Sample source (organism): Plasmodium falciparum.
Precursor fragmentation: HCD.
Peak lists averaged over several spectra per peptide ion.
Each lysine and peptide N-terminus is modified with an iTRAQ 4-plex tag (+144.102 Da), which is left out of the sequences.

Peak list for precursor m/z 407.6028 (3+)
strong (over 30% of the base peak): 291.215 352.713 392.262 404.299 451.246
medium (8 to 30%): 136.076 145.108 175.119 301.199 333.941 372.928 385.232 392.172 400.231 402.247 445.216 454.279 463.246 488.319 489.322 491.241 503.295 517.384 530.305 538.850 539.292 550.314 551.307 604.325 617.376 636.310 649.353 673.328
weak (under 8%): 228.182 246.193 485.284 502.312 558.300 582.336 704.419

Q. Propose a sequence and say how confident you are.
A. KATDILK 0.90 or ATDKLLK 0.05

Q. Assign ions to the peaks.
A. 291.22: y1, 352.71: b4++, 404.30: y2, 145.11: tag ion, 517.38: y3, 704.42: b4

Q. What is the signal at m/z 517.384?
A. m/z 517.384 is y3: the last 3 residues (ILK), charge 1+.

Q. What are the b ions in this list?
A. b4.